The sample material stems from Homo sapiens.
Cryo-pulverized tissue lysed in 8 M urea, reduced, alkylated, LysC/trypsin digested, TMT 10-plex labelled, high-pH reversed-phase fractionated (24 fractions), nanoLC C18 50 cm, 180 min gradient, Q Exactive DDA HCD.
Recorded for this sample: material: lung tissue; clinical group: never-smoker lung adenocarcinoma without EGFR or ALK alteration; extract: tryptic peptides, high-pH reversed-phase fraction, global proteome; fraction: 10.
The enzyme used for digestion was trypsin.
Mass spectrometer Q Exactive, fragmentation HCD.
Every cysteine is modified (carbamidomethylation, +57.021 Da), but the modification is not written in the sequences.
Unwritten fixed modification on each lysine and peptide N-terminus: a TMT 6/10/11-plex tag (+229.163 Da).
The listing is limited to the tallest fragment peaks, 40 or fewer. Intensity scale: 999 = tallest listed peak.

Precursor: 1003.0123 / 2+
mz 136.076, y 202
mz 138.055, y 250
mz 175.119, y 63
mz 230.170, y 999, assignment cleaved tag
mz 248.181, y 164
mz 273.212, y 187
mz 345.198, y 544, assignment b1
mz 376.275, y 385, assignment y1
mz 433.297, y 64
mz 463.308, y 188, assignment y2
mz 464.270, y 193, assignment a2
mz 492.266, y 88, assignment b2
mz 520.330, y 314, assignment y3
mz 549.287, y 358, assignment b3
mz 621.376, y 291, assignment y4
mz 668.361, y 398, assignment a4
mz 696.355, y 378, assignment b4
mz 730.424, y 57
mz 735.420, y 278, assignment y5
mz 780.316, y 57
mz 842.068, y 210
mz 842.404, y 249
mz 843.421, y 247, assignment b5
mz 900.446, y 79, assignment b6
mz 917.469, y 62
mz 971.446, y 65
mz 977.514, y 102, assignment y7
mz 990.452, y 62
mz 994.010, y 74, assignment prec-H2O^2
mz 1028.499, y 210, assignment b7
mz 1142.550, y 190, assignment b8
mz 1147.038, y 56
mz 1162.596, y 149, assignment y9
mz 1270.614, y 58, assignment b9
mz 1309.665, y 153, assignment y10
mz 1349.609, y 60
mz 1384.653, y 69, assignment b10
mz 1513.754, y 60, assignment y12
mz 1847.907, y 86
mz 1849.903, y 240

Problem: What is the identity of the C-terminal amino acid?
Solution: The residue is lysine (K).

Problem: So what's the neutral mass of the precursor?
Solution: 2004.010 Da, found by subtracting 1.00728 from the m/z and multiplying the difference by 2.

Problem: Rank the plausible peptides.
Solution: DFGFFGQNQNTGSK
Certainty: 99%
Lower-ranked matches: nothing close

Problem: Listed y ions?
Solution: y1, y2, y3, y4, y5, y7, y9, y10 and y12.